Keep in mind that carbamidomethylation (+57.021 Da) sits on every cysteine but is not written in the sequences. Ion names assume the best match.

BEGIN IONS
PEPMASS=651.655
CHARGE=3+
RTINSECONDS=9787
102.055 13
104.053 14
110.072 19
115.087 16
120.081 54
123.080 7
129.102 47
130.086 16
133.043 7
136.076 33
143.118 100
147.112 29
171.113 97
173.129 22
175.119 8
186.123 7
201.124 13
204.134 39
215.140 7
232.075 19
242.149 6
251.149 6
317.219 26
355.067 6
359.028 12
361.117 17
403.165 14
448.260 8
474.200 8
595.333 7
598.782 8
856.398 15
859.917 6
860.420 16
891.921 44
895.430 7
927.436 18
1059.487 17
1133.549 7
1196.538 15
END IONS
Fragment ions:
m/z 147.112: y_1
m/z 204.134: y_2
m/z 317.219: y_3
m/z 448.260: y_4
m/z 595.333: y_5
m/z 1059.487: y_9
m/z 598.782: y_10²⁺
m/z 856.398: y_14²⁺
m/z 891.921: y_15²⁺
m/z 927.436: y_16²⁺
m/z 171.113: b_2
m/z 242.149: b_3
m/z 129.102: y_1-H2O
m/z 130.086: y_1-NH3
m/z 186.123: y_2-H2O
m/z 143.118: a_2
m/z 232.075: int. AC
m/z 251.149: int. LH
m/z 361.117: int. ACE
m/z 403.165: int. CEL
m/z 474.200: int. ACEL
m/z 102.055: immonium E
m/z 104.053: immonium M
m/z 110.072: immonium H
m/z 120.081: immonium F
m/z 133.043: immonium C(cam)
ID: VAACELLHSMVM(ox)FMLGK
Confidence in the match: 50%
Alternative assignments: VAACELLHSM(ox)VMFMLGK, probability 50%
Positional isomers that this scan does not fully resolve.
Protein: DNA-dependent protein kinase catalytic subunit (PRKDC, P78527)
Protein positions: 928-944
Organism: Homo sapiens
Precursor neutral mass: 1951.943 Da

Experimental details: The sample was taken from Homo sapiens. Recorded for this sample: strain: primary erythroid progenitor (CFU-E) cells; material: whole cell lysate; clinical group: healthy donor; treatment: unstimulated, growth factor deprived; method: label-free LC-MS/MS, Q Exactive. Digestion protease: trypsin. The data were collected using HCD fragmentation.